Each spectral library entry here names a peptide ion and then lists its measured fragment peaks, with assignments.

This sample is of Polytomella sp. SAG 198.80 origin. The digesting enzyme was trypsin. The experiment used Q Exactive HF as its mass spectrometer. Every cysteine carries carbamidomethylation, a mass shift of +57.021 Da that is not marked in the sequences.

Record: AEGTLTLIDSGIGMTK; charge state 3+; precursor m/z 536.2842
* '110.071' '3'
* '120.081' '7'
* '129.102' '4' y(1)-H2O
* '136.075' '4'
* '143.118' '4' int(GI-CO)
* '147.112' '5' y(1)
* '171.112' '4' int(GI)
* '173.092' '4' a(2)
* '201.087' '4' b(2)
* '229.117' '3' int(ID)
* '233.164' '4'
* '248.160' '6' y(2)
* '286.139' '4'
* '299.061' '14'
* '315.148' '5'
* '320.123' '7'
* '355.198' '4'
* '379.200' '4' y(3)
* '383.192' '3'
* '409.209' '4'
* '415.035' '9'
* '419.243' '5'
* '424.184' '3'
* '436.221' '30' y(4)
* '444.239' '4'
* '454.228' '5' b(5)-H2O
* '466.229' '6'
* '473.246' '4'
* '484.237' '4'
* '489.299' '5'
* '511.253' '4'
* '530.752' '13'
* '547.253' '5'
* '549.304' '6' y(5)
* '555.275' '20' b(6)-H2O
* '570.272' '4'
* '573.284' '4' b(6)
* '576.283' '4'
* '591.290' '9'
* '597.317' '5'
* '601.365' '15'
* '606.326' '19' y(6)
* '623.337' '6'
* '643.325' '4'
* '650.346' '6'
* '661.351' '21'
* '668.359' '13' b(7)-H2O
* '675.346' '5' y(7)-H2O
* '686.368' '4' b(7)
* '693.359' '43' y(7)
* '738.363' '9'
* '746.850' '9'
* '774.425' '8'
* '790.370' '20' y(8)-H2O
* '797.424' '4'
* '808.383' '100' y(8)
* '817.429' '6'
* '866.412' '11'
* '871.446' '5'
* '888.471' '21'
* '906.426' '6'
* '921.461' '30' y(9)
* '923.437' '97'
* '1058.560' '20'
Match confidence: 99%